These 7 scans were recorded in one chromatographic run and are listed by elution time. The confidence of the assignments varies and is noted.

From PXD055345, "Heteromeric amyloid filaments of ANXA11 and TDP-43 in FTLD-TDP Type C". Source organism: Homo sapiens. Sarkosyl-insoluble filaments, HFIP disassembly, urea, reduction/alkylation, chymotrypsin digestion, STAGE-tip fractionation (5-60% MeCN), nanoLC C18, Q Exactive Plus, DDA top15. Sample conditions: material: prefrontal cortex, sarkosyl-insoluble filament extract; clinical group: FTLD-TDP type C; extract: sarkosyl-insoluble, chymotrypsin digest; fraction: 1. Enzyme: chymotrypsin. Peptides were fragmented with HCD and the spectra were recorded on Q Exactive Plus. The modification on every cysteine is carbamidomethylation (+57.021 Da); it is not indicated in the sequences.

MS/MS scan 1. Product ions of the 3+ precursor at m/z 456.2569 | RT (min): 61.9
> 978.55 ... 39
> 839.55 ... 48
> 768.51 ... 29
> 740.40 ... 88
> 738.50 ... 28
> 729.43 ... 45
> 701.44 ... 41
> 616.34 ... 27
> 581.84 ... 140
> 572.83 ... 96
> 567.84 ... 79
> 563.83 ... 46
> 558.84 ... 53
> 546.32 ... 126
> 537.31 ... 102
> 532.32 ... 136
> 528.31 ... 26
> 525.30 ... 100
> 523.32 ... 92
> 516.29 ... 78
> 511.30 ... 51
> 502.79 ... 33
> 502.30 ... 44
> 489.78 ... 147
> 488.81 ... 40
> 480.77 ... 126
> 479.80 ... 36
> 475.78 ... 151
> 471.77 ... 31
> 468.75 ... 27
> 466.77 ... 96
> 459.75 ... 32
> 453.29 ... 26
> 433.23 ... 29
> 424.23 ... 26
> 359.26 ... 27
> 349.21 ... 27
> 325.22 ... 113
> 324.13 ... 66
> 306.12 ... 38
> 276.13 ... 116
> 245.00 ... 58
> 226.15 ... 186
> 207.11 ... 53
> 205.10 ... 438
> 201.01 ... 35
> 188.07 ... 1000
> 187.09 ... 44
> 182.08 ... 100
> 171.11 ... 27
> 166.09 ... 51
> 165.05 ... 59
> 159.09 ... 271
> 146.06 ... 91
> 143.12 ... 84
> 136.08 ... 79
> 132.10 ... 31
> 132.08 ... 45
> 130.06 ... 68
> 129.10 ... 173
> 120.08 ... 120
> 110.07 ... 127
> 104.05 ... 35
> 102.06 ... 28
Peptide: EGHTKRVGIIAW
Confidence: 90%
Elemental formula: C62H99N19O16 | Protein match: Coronin-1B (CORO1B, Q9BR76) | Residues: 129-140 | Organism: Homo sapiens
Peak labels:
> 978.55 ... 39 (b9)
> 839.55 ... 48 (n/a)
> 768.51 ... 29 (n/a)
> 740.40 ... 88 (n/a)
> 738.50 ... 28 (n/a)
> 729.43 ... 45 (n/a)
> 701.44 ... 41 (n/a)
> 616.34 ... 27 (n/a)
> 581.84 ... 140 (b11 2+)
> 572.83 ... 96 (b11-H2O 2+)
> 567.84 ... 79 (n/a)
> 563.83 ... 46 (n/a)
> 558.84 ... 53 (n/a)
> 546.32 ... 126 (b10 2+)
> 537.31 ... 102 (b10-H2O 2+)
> 532.32 ... 136 (n/a)
> 528.31 ... 26 (n/a)
> 525.30 ... 100 (n/a)
> 523.32 ... 92 (n/a)
> 516.29 ... 78 (n/a)
> 511.30 ... 51 (n/a)
> 502.79 ... 33 (n/a)
> 502.30 ... 44 (n/a)
> 489.78 ... 147 (b9 2+)
> 488.81 ... 40 (n/a)
> 480.77 ... 126 (b9-H2O 2+)
> 479.80 ... 36 (n/a)
> 475.78 ... 151 (n/a)
> 471.77 ... 31 (n/a)
> 468.75 ... 27 (n/a)
> 466.77 ... 96 (n/a)
> 459.75 ... 32 (n/a)
> 453.29 ... 26 (n/a)
> 433.23 ... 29 (b8 2+)
> 424.23 ... 26 (b8-H2O 2+)
> 359.26 ... 27 (n/a)
> 349.21 ... 27 (n/a)
> 325.22 ... 113 (n/a)
> 324.13 ... 66 (b3)
> 306.12 ... 38 (b3-H2O)
> 276.13 ... 116 (y2)
> 245.00 ... 58 (n/a)
> 226.15 ... 186 (n/a)
> 207.11 ... 53 (n/a)
> 205.10 ... 438 (y1)
> 201.01 ... 35 (n/a)
> 188.07 ... 1000 (n/a)
> 187.09 ... 44 (y1-H2O)
> 182.08 ... 100 (n/a)
> 171.11 ... 27 (n/a)
> 166.09 ... 51 (n/a)
> 165.05 ... 59 (n/a)
> 159.09 ... 271 (W immonium)
> 146.06 ... 91 (n/a)
> 143.12 ... 84 (n/a)
> 136.08 ... 79 (n/a)
> 132.10 ... 31 (n/a)
> 132.08 ... 45 (n/a)
> 130.06 ... 68 (n/a)
> 129.10 ... 173 (n/a)
> 120.08 ... 120 (n/a)
> 110.07 ... 127 (H immonium)
> 104.05 ... 35 (n/a)
> 102.06 ... 28 (a1)

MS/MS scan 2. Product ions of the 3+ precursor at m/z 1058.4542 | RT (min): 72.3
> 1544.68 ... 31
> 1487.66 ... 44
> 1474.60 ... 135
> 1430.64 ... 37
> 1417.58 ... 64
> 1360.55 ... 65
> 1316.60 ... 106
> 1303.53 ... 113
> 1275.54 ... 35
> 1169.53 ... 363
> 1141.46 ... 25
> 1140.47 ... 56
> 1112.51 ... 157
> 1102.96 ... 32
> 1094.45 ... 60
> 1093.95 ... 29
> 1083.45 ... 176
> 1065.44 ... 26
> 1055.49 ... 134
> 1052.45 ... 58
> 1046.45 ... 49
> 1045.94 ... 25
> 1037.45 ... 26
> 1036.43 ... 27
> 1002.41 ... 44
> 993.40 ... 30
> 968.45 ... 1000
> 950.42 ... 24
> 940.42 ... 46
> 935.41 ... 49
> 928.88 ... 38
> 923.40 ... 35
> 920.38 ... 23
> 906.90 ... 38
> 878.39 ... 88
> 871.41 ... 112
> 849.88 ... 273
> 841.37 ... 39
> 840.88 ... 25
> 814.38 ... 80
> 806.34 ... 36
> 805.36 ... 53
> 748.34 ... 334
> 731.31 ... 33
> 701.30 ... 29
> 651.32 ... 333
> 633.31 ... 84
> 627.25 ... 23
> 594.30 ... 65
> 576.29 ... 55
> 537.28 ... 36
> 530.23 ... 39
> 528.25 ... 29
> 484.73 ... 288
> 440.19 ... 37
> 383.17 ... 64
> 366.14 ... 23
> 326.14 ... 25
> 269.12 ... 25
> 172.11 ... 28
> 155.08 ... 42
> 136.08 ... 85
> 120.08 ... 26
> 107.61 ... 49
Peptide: unassigned

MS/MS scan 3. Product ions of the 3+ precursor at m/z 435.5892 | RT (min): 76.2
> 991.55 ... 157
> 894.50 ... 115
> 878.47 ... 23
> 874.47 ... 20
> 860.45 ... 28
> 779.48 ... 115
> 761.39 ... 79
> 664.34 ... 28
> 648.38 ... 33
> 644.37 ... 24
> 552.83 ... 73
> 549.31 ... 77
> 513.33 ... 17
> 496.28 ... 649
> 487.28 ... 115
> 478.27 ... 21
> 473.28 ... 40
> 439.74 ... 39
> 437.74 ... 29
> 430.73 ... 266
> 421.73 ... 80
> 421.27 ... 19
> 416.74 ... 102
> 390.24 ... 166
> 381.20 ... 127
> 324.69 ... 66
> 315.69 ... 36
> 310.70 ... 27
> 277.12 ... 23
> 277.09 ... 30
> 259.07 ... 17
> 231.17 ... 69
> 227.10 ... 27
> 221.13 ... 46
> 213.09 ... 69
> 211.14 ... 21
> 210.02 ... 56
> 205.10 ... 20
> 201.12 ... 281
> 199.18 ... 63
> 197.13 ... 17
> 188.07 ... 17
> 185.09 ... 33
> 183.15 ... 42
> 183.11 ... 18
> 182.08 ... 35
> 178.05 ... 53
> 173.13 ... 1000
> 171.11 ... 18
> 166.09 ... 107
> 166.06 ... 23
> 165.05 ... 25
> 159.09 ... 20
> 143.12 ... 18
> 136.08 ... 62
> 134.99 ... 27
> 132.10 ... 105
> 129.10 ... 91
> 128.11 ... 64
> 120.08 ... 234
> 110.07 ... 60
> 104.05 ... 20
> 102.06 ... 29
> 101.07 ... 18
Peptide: SIIPDYRTKVL
Confidence: 98%
Elemental formula: C60H101N15O17 | Protein match: Nischarin (NISCH, Q9Y2I1) | Residues: 415-425 | Organism: Homo sapiens
Peak labels:
> 991.55 ... 157 (y8)
> 894.50 ... 115 (y7)
> 878.47 ... 23 (n/a)
> 874.47 ... 20 (n/a)
> 860.45 ... 28 (n/a)
> 779.48 ... 115 (y6)
> 761.39 ... 79 (internal-PDYRTK)
> 664.34 ... 28 (n/a)
> 648.38 ... 33 (n/a)
> 644.37 ... 24 (n/a)
> 552.83 ... 73 (y9 2+)
> 549.31 ... 77 (internal-YRTK)
> 513.33 ... 17 (n/a)
> 496.28 ... 649 (y8 2+)
> 487.28 ... 115 (y8-H2O 2+)
> 478.27 ... 21 (n/a)
> 473.28 ... 40 (n/a)
> 439.74 ... 39 (n/a)
> 437.74 ... 29 (n/a)
> 430.73 ... 266 (n/a)
> 421.73 ... 80 (n/a)
> 421.27 ... 19 (n/a)
> 416.74 ... 102 (n/a)
> 390.24 ... 166 (y6 2+)
> 381.20 ... 127 (n/a)
> 324.69 ... 66 (n/a)
> 315.69 ... 36 (n/a)
> 310.70 ... 27 (n/a)
> 277.12 ... 23 (n/a)
> 277.09 ... 30 (n/a)
> 259.07 ... 17 (n/a)
> 231.17 ... 69 (y2)
> 227.10 ... 27 (n/a)
> 221.13 ... 46 (n/a)
> 213.09 ... 69 (internal-PD)
> 211.14 ... 21 (internal-IP)
> 210.02 ... 56 (n/a)
> 205.10 ... 20 (n/a)
> 201.12 ... 281 (b2)
> 199.18 ... 63 (n/a)
> 197.13 ... 17 (n/a)
> 188.07 ... 17 (n/a)
> 185.09 ... 33 (internal-PD-CO)
> 183.15 ... 42 (internal-IP-CO)
> 183.11 ... 18 (b2-H2O)
> 182.08 ... 35 (n/a)
> 178.05 ... 53 (n/a)
> 173.13 ... 1000 (a2)
> 171.11 ... 18 (n/a)
> 166.09 ... 107 (n/a)
> 166.06 ... 23 (n/a)
> 165.05 ... 25 (n/a)
> 159.09 ... 20 (n/a)
> 143.12 ... 18 (n/a)
> 136.08 ... 62 (Y immonium)
> 134.99 ... 27 (n/a)
> 132.10 ... 105 (y1)
> 129.10 ... 91 (n/a)
> 128.11 ... 64 (n/a)
> 120.08 ... 234 (n/a)
> 110.07 ... 60 (n/a)
> 104.05 ... 20 (n/a)
> 102.06 ... 29 (n/a)
> 101.07 ... 18 (n/a)

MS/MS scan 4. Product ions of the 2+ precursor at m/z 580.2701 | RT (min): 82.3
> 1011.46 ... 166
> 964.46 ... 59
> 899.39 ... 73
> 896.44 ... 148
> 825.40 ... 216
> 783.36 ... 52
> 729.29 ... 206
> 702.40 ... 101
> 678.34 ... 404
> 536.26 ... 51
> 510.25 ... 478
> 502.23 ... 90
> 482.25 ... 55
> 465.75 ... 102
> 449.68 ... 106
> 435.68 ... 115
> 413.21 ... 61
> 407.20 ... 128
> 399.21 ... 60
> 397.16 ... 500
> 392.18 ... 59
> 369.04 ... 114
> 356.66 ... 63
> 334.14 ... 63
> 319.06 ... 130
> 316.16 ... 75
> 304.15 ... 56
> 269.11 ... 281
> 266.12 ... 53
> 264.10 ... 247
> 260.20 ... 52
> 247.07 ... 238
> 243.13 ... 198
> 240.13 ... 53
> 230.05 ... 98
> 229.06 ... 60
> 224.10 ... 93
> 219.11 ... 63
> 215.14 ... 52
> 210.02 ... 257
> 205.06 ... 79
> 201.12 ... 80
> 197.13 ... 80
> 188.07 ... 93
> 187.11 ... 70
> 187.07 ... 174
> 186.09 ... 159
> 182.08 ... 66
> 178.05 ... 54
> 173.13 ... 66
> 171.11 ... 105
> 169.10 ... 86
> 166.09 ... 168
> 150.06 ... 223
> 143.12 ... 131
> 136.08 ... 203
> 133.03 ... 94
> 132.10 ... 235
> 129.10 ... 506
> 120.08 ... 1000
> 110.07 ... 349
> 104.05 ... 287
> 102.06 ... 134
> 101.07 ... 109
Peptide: MHQLPAFANM
Confidence: 90%
Elemental formula: C51H78N14O13S2
Peak labels:
> 1011.46 ... 166 (y9-NH3)
> 964.46 ... 59 (n/a)
> 899.39 ... 73 (n/a)
> 896.44 ... 148 (b8)
> 825.40 ... 216 (b7)
> 783.36 ... 52 (n/a)
> 729.29 ... 206 (n/a)
> 702.40 ... 101 (n/a)
> 678.34 ... 404 (b6)
> 536.26 ... 51 (n/a)
> 510.25 ... 478 (b4)
> 502.23 ... 90 (n/a)
> 482.25 ... 55 (a4)
> 465.75 ... 102 (n/a)
> 449.68 ... 106 (n/a)
> 435.68 ... 115 (n/a)
> 413.21 ... 61 (b7 2+)
> 407.20 ... 128 (n/a)
> 399.21 ... 60 (n/a)
> 397.16 ... 500 (b3)
> 392.18 ... 59 (n/a)
> 369.04 ... 114 (n/a)
> 356.66 ... 63 (n/a)
> 334.14 ... 63 (n/a)
> 319.06 ... 130 (n/a)
> 316.16 ... 75 (internal-PAF)
> 304.15 ... 56 (b5 2+)
> 269.11 ... 281 (b2)
> 266.12 ... 53 (internal-HQ)
> 264.10 ... 247 (y2)
> 260.20 ... 52 (n/a)
> 247.07 ... 238 (y2-NH3)
> 243.13 ... 198 (n/a)
> 240.13 ... 53 (n/a)
> 230.05 ... 98 (n/a)
> 229.06 ... 60 (n/a)
> 224.10 ... 93 (n/a)
> 219.11 ... 63 (internal-AF)
> 215.14 ... 52 (n/a)
> 210.02 ... 257 (n/a)
> 205.06 ... 79 (n/a)
> 201.12 ... 80 (n/a)
> 197.13 ... 80 (n/a)
> 188.07 ... 93 (n/a)
> 187.11 ... 70 (n/a)
> 187.07 ... 174 (n/a)
> 186.09 ... 159 (internal-AN)
> 182.08 ... 66 (n/a)
> 178.05 ... 54 (n/a)
> 173.13 ... 66 (n/a)
> 171.11 ... 105 (n/a)
> 169.10 ... 86 (internal-PA)
> 166.09 ... 168 (n/a)
> 150.06 ... 223 (y1)
> 143.12 ... 131 (n/a)
> 136.08 ... 203 (n/a)
> 133.03 ... 94 (n/a)
> 132.10 ... 235 (n/a)
> 129.10 ... 506 (n/a)
> 120.08 ... 1000 (F immonium)
> 110.07 ... 349 (H immonium)
> 104.05 ... 287 (M immonium)
> 102.06 ... 134 (n/a)
> 101.07 ... 109 (Q immonium)

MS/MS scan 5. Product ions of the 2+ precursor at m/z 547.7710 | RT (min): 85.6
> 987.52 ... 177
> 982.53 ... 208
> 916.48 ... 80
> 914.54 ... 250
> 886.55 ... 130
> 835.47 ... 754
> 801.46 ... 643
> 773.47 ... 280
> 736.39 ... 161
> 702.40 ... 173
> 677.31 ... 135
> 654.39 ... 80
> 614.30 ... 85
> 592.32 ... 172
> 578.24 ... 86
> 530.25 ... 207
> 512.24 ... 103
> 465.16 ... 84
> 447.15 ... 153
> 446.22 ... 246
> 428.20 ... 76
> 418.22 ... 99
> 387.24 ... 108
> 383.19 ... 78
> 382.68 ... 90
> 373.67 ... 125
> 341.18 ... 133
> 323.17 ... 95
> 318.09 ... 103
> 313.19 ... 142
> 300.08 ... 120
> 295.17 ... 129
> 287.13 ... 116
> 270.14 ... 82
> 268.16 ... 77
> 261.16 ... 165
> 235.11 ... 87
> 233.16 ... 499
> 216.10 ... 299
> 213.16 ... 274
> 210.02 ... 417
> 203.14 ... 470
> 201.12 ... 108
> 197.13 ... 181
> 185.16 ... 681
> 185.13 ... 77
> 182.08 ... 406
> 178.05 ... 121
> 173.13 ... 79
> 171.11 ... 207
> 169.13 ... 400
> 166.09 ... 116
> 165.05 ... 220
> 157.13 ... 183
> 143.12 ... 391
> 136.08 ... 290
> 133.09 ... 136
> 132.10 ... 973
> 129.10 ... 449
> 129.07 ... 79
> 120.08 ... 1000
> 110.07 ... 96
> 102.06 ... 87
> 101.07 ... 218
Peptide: LVDDSFSQAL
Confidence: 95%
Elemental formula: C48H75N11O18
Peak labels:
> 987.52 ... 177 (n/a)
> 982.53 ... 208 (n/a)
> 916.48 ... 80 (n/a)
> 914.54 ... 250 (n/a)
> 886.55 ... 130 (n/a)
> 835.47 ... 754 (n/a)
> 801.46 ... 643 (n/a)
> 773.47 ... 280 (n/a)
> 736.39 ... 161 (n/a)
> 702.40 ... 173 (n/a)
> 677.31 ... 135 (b6)
> 654.39 ... 80 (n/a)
> 614.30 ... 85 (n/a)
> 592.32 ... 172 (n/a)
> 578.24 ... 86 (n/a)
> 530.25 ... 207 (b5)
> 512.24 ... 103 (b5-H2O)
> 465.16 ... 84 (internal-DDSF)
> 447.15 ... 153 (n/a)
> 446.22 ... 246 (n/a)
> 428.20 ... 76 (n/a)
> 418.22 ... 99 (n/a)
> 387.24 ... 108 (n/a)
> 383.19 ... 78 (n/a)
> 382.68 ... 90 (n/a)
> 373.67 ... 125 (n/a)
> 341.18 ... 133 (n/a)
> 323.17 ... 95 (n/a)
> 318.09 ... 103 (internal-DDS)
> 313.19 ... 142 (y3-H2O)
> 300.08 ... 120 (internal-DDS-H2O)
> 295.17 ... 129 (n/a)
> 287.13 ... 116 (internal-SQA)
> 270.14 ... 82 (n/a)
> 268.16 ... 77 (n/a)
> 261.16 ... 165 (n/a)
> 235.11 ... 87 (n/a)
> 233.16 ... 499 (n/a)
> 216.10 ... 299 (n/a)
> 213.16 ... 274 (b2)
> 210.02 ... 417 (n/a)
> 203.14 ... 470 (y2)
> 201.12 ... 108 (n/a)
> 197.13 ... 181 (n/a)
> 185.16 ... 681 (a2)
> 185.13 ... 77 (y2-H2O)
> 182.08 ... 406 (n/a)
> 178.05 ... 121 (n/a)
> 173.13 ... 79 (n/a)
> 171.11 ... 207 (n/a)
> 169.13 ... 400 (n/a)
> 166.09 ... 116 (n/a)
> 165.05 ... 220 (n/a)
> 157.13 ... 183 (n/a)
> 143.12 ... 391 (n/a)
> 136.08 ... 290 (n/a)
> 133.09 ... 136 (n/a)
> 132.10 ... 973 (y1)
> 129.10 ... 449 (n/a)
> 129.07 ... 79 (n/a)
> 120.08 ... 1000 (F immonium)
> 110.07 ... 96 (n/a)
> 102.06 ... 87 (n/a)
> 101.07 ... 218 (Q immonium)

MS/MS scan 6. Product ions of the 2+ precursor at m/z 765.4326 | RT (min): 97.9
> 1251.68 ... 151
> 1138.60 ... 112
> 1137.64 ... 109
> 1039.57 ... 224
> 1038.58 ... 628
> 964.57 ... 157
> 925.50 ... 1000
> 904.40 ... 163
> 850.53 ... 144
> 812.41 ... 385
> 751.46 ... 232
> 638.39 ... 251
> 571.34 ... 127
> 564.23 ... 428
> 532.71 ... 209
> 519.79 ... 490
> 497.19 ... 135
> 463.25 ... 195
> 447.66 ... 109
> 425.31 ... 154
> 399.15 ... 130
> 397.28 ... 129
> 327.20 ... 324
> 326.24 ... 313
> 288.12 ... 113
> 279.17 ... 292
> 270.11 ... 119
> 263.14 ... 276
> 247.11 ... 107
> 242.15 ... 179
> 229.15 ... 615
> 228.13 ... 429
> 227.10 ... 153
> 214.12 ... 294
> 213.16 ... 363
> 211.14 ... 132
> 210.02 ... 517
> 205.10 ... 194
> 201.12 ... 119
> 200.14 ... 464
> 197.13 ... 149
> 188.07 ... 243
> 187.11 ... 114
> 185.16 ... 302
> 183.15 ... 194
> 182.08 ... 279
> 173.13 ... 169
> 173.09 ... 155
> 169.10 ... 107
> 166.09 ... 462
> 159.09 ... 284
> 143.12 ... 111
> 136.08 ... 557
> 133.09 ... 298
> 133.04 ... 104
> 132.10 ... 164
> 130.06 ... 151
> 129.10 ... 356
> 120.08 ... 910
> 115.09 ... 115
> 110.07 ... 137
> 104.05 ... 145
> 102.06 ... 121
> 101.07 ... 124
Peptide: TADPKVEAILVNIF
Confidence: 99%
Elemental formula: C71H116N16O21 | Protein match: Succinate--CoA ligase [GDP-forming] subunit beta, mitochondrial (SUCLG2, Q96I99) | Residues: 350-363 | Organism: Homo sapiens
Peak labels:
> 1251.68 ... 151 (n/a)
> 1138.60 ... 112 (n/a)
> 1137.64 ... 109 (n/a)
> 1039.57 ... 224 (n/a)
> 1038.58 ... 628 (b10)
> 964.57 ... 157 (n/a)
> 925.50 ... 1000 (b9)
> 904.40 ... 163 (n/a)
> 850.53 ... 144 (n/a)
> 812.41 ... 385 (b8)
> 751.46 ... 232 (n/a)
> 638.39 ... 251 (internal-PKVEAI)
> 571.34 ... 127 (n/a)
> 564.23 ... 428 (n/a)
> 532.71 ... 209 (n/a)
> 519.79 ... 490 (b10 2+)
> 497.19 ... 135 (n/a)
> 463.25 ... 195 (b9 2+)
> 447.66 ... 109 (n/a)
> 425.31 ... 154 (n/a)
> 399.15 ... 130 (n/a)
> 397.28 ... 129 (internal-AILV)
> 327.20 ... 324 (internal-LVN)
> 326.24 ... 313 (internal-ILV)
> 288.12 ... 113 (b3)
> 279.17 ... 292 (y2)
> 270.11 ... 119 (b3-H2O)
> 263.14 ... 276 (n/a)
> 247.11 ... 107 (n/a)
> 242.15 ... 179 (n/a)
> 229.15 ... 615 (n/a)
> 228.13 ... 429 (n/a)
> 227.10 ... 153 (n/a)
> 214.12 ... 294 (n/a)
> 213.16 ... 363 (n/a)
> 211.14 ... 132 (n/a)
> 210.02 ... 517 (n/a)
> 205.10 ... 194 (n/a)
> 201.12 ... 119 (n/a)
> 200.14 ... 464 (n/a)
> 197.13 ... 149 (n/a)
> 188.07 ... 243 (n/a)
> 187.11 ... 114 (n/a)
> 185.16 ... 302 (n/a)
> 183.15 ... 194 (n/a)
> 182.08 ... 279 (n/a)
> 173.13 ... 169 (n/a)
> 173.09 ... 155 (b2)
> 169.10 ... 107 (n/a)
> 166.09 ... 462 (y1)
> 159.09 ... 284 (n/a)
> 143.12 ... 111 (n/a)
> 136.08 ... 557 (n/a)
> 133.09 ... 298 (n/a)
> 133.04 ... 104 (n/a)
> 132.10 ... 164 (n/a)
> 130.06 ... 151 (n/a)
> 129.10 ... 356 (n/a)
> 120.08 ... 910 (F immonium)
> 115.09 ... 115 (n/a)
> 110.07 ... 137 (n/a)
> 104.05 ... 145 (n/a)
> 102.06 ... 121 (E immonium)
> 101.07 ... 124 (n/a)

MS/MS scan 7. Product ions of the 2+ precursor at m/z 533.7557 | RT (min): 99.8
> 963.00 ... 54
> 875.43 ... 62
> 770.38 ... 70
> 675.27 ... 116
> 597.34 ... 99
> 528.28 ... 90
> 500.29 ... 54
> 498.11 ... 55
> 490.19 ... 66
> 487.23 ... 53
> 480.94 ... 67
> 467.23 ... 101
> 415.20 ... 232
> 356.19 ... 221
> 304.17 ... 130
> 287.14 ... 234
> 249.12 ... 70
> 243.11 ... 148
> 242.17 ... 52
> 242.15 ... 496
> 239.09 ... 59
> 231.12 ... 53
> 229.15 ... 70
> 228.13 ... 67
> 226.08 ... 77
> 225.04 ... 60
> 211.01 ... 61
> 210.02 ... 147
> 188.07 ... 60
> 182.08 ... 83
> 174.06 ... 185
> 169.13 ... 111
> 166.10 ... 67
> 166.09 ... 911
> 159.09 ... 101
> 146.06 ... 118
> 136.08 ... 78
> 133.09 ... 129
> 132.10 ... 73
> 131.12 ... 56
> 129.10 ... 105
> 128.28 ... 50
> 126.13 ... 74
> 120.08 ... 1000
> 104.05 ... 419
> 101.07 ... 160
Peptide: [+42.0106]-MLQINQMF
Confidence: 90%
Elemental formula: C47H75N11O13S2
Peak labels:
> 963.00 ... 54 (n/a)
> 875.43 ... 62 (n/a)
> 770.38 ... 70 (b6)
> 675.27 ... 116 (n/a)
> 597.34 ... 99 (n/a)
> 528.28 ... 90 (b4)
> 500.29 ... 54 (a4)
> 498.11 ... 55 (n/a)
> 490.19 ... 66 (n/a)
> 487.23 ... 53 (internal-INQM)
> 480.94 ... 67 (n/a)
> 467.23 ... 101 (n/a)
> 415.20 ... 232 (b3)
> 356.19 ... 221 (internal-QIN)
> 304.17 ... 130 (n/a)
> 287.14 ... 234 (b2)
> 249.12 ... 70 (n/a)
> 243.11 ... 148 (internal-NQ)
> 242.17 ... 52 (n/a)
> 242.15 ... 496 (internal-LQ)
> 239.09 ... 59 (n/a)
> 231.12 ... 53 (n/a)
> 229.15 ... 70 (n/a)
> 228.13 ... 67 (internal-IN)
> 226.08 ... 77 (n/a)
> 225.04 ... 60 (n/a)
> 211.01 ... 61 (n/a)
> 210.02 ... 147 (n/a)
> 188.07 ... 60 (n/a)
> 182.08 ... 83 (n/a)
> 174.06 ... 185 (b1)
> 169.13 ... 111 (n/a)
> 166.10 ... 67 (n/a)
> 166.09 ... 911 (y1)
> 159.09 ... 101 (n/a)
> 146.06 ... 118 (a1)
> 136.08 ... 78 (n/a)
> 133.09 ... 129 (n/a)
> 132.10 ... 73 (n/a)
> 131.12 ... 56 (n/a)
> 129.10 ... 105 (n/a)
> 128.28 ... 50 (n/a)
> 126.13 ... 74 (n/a)
> 120.08 ... 1000 (F immonium)
> 104.05 ... 419 (M immonium)
> 101.07 ... 160 (Q immonium)